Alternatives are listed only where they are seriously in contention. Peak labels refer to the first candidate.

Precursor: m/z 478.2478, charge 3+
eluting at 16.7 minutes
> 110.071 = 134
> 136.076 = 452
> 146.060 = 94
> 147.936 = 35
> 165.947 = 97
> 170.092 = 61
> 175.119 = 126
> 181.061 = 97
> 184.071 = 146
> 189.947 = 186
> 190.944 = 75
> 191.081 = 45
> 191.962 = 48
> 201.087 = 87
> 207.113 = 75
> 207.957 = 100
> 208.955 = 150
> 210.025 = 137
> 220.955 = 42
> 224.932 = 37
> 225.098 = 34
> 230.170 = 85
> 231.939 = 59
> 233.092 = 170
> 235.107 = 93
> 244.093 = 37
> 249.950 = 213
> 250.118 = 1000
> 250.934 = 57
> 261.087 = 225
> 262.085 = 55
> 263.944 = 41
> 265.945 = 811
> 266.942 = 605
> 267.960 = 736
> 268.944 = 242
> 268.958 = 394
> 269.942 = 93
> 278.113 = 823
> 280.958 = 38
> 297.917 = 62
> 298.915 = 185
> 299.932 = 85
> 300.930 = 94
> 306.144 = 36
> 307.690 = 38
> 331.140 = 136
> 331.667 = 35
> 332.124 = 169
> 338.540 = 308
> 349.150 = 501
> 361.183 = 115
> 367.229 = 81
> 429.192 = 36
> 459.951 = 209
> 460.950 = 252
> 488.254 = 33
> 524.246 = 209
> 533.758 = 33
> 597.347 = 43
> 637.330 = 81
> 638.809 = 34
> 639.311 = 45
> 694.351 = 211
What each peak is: 110.071 (Imm-H), 136.076 (Imm-Y), 175.119 (y1+), 230.170 (cleaved tag), 307.690 (y5++), 367.229 (b1+), 533.758 (y8++), 597.347 (y5-NH3+)
Interpretation: [TMT6plex]-HYC[Carbamidomethyl]ESVRPR
Match confidence: highly likely, 90%
Modifications: a TMT 6/10/11-plex tag on the N-terminus and carbamidomethylation on C3
Molecular formula: C58[13C]4H98N19[15N]O17S
Theoretical neutral mass: 1431.7244 Da
Bonds covered: 3 of 8
Organism: Mus musculus
Precursor neutral mass: 1431.722 Da
Residues the ladder does not order: Y2-E4, S5-P8

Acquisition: Biological source: Mus musculus. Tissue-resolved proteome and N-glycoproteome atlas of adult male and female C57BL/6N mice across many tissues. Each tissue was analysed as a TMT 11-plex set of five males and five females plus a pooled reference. Sample details: strain: C57BL/6N; sex: male and female mixed in TMT set. Digestion was done with trypsin. Recorded with HCD fragmentation (instrument: Orbitrap Exploris 240).